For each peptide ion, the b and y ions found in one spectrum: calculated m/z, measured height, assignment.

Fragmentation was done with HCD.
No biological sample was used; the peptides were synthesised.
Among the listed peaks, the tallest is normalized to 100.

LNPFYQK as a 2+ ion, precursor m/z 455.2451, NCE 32
682.356: 100 y5
438.235: 40 y3
228.134: 38 b2
147.113: 34 y1
341.682: 32 y5^2
585.303: 28 y4
275.171: 14 y2
796.399: 10 y6

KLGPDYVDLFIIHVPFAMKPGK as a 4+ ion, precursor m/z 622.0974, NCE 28
742.926: 100 y13^2
856.981: 88 y15^2
875.481: 73 y8
674.351: 69 b6
888.446: 49 b8
669.392: 45 y12^2
612.850: 41 y11^2
1001.530: 36 b9
556.308: 28 y10^2
799.468: 24 y14^2
301.187: 19 y3
974.549: 17 y9
773.419: 17 b7
511.287: 17 b5
1111.608: 16 y10
487.778: 15 y9^2
533.314: 15 y14^3
805.951: 14 b14^2
729.727: 13 y19^3
1148.599: 12 b10
560.323: 12 y5
631.345: 12 b11^2
631.360: 12 y6
438.244: 11 y8^2
371.208: 11 y10^3
906.516: 10 y16^2
1261.683: 10 b11
495.620: 10 y13^3

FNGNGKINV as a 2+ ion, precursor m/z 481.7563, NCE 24
701.394: 100 y7
262.119: 54 b2
815.437: 29 y8
530.330: 23 y5
232.129: 16 y2
118.086: 16 y1
731.383: 12 b7
644.373: 11 y6
845.426: 11 b8
319.140: 9 b3
423.217: 8 b8^2
408.222: 5 y8^2
345.213: 3 y3
618.299: 3 b6

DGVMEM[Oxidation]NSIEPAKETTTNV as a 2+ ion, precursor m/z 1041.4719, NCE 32
960.500: 100 y9
272.124: 72 b3
1089.542: 29 y10
232.129: 28 y2
792.410: 19 y7
880.318: 16 b8
1122.444: 14 b10
1202.626: 14 y11
532.207: 11 b5
1289.658: 11 y12
333.177: 10 y3
403.165: 10 b4
993.402: 5 b9
679.243: 5 b6
863.447: 5 y8
173.056: 5 b2
793.286: 4 b7
955.448: 4 y17^2
840.393: 4 y15^2

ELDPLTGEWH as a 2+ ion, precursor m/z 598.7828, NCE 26
420.206: 100 y7^2
839.405: 83 y7
629.268: 58 y5
528.220: 46 y4
954.432: 35 y8
477.719: 29 y8^2
243.134: 15 b2
358.161: 14 b3
342.156: 12 y2
742.352: 11 y6
156.077: 10 y1
669.345: 4 b6
471.199: 3 y3
568.298: 2 b5
455.214: 1 b4
855.409: 1 b8
371.680: 1 y6^2
534.261: 1 y9^2
1067.516: 1 y9
1041.489: 1 b9
726.367: 1 b7

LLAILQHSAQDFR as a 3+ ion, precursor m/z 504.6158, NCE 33
322.187: 100 y2
643.336: 63 y11^2
860.401: 63 y7
723.342: 54 y6
227.175: 45 b2
551.275: 33 y9^2
298.213: 27 b3
430.704: 26 y7^2
988.460: 22 y8
607.817: 19 y10^2
636.310: 16 y5
699.878: 15 y12^2
1101.544: 15 y9
494.733: 6 y8^2
175.119: 6 y1
565.273: 6 y4
437.214: 4 y3
411.297: 3 b4

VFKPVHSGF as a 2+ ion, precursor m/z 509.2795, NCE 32
643.320: 100 y6
771.415: 51 y7
447.199: 50 y4
166.086: 20 y1
386.211: 17 y7^2
918.483: 16 y8
459.745: 11 y8^2
247.144: 9 b2
708.419: 7 b6
223.108: 5 y2
546.267: 5 y5
310.140: 4 y3

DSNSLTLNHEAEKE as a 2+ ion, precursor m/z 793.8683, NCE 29
1070.511: 100 y9
404.141: 78 b4
276.155: 78 y2
856.380: 49 y7
969.464: 43 y8
742.337: 43 y6
476.235: 33 y4
1183.595: 30 y10
736.355: 28 y13^2
692.839: 27 y12^2
605.278: 25 y5
635.817: 23 y11^2
203.066: 22 b2
317.109: 22 b3
1311.581: 21 b12
405.198: 20 y3
1111.501: 16 b10
618.273: 16 b6
1182.539: 16 b11
1270.627: 14 y11
517.225: 12 b5
535.759: 11 y9^2
592.301: 11 y10^2
982.459: 10 b9
720.342: 9 b13^2
148.060: 7 y1
731.357: 4 b7
485.235: 3 y8^2
656.294: 2 b12^2
1384.670: 1 y12
591.773: 1 b11^2
845.400: 1 b8
428.693: 1 y7^2

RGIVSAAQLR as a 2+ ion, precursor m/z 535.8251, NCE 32
175.119: 100 y1
783.447: 94 b8
914.542: 91 y9
655.389: 56 b7
896.531: 50 b9
584.352: 47 b6
645.368: 41 y6
744.436: 32 y7
857.520: 25 y8
328.198: 19 b7^2
513.314: 15 b5
426.282: 12 b4
558.336: 9 y5
487.299: 7 y4
392.227: 6 b8^2
288.203: 6 y2
292.679: 6 b6^2
327.214: 5 b3
214.130: 5 b2
416.262: 5 y3